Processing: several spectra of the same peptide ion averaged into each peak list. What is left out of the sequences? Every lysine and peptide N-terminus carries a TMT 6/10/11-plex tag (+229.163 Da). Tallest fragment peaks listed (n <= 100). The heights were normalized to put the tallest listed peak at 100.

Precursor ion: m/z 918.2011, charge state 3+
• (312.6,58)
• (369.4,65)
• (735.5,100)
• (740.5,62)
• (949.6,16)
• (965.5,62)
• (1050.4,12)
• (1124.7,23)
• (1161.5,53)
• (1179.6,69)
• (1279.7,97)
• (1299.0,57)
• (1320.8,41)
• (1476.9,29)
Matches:
- EHQIVETLVPGLKDEVMK: 90%
Elemental formula: C115[13C]12H213N26[15N]3O35S
Calculated mass: 2751.5813 Da
Explained intensity: 60%
Residues whose order the peaks leave open: E1-Q3, V5-E6, T7-L8, V9-G11, L12-D14, E15-K18
Assignments: 735.5 [y4] | 1320.8 [y7] | 312.6 [b3^2] | 369.4 [b4^2] | 965.5 [b6] | 1179.6 [b8] | 1161.5 [b8-H2O]

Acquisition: The sample was taken from Zea mays. How were the ions fragmented? By CID. Fragment m/z values are accurate only to about 0.5.